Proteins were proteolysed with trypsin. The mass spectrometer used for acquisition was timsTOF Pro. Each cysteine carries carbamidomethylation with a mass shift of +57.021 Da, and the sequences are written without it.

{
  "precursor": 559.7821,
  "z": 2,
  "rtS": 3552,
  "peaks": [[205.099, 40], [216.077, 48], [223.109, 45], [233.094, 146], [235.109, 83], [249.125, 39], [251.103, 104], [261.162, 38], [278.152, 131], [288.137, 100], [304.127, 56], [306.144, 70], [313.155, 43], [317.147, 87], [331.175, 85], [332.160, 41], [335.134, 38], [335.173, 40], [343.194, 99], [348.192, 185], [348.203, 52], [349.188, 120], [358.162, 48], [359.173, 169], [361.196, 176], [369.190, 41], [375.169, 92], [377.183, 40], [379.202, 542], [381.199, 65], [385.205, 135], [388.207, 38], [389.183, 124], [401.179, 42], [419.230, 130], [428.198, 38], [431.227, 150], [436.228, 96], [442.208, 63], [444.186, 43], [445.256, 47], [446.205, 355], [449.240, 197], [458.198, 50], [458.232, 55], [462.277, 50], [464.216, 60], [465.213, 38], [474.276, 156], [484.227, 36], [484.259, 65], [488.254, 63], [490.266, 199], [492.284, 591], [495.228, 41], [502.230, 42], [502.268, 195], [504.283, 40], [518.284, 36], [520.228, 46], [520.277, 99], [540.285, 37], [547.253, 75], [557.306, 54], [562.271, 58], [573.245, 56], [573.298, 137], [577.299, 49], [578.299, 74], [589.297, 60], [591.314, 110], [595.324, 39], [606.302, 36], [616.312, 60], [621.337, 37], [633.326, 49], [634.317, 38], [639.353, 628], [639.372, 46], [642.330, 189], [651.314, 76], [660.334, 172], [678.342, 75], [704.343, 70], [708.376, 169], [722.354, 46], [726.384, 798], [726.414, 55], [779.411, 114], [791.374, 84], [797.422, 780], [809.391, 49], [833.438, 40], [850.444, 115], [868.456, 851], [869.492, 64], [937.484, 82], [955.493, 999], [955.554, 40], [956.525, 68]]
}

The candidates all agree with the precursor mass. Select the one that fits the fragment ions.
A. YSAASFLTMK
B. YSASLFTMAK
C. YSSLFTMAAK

Answer: A
Matches (b and y ions) = 9 for A, 5 for B and 3 for C.

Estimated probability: 0.99
Peak labels:
- a2, 223.109
- b2-18, 233.094
- int SF, 235.109
- b2, 251.103
- int FL, 261.162
- y2, 278.152
- int ASF-18, 288.137
- b3-18, 304.127
- int ASF, 306.144
- int SAAS, 317.147
- int SFL, 348.192
- b4-18, 375.169
- int AASF, 377.183
- y3, 379.202
- int ASFL, 419.230
- int SFLT, 449.240
- y4-18, 474.276
- y4, 492.284
- y5-18, 621.337
- y5, 639.353
- y6-18, 708.376
- b7-18, 722.354
- y6, 726.384
- y7-18, 779.411
- y7, 797.422
- y8-18, 850.444
- y8, 868.456
- y9-18, 937.484
- y9, 955.493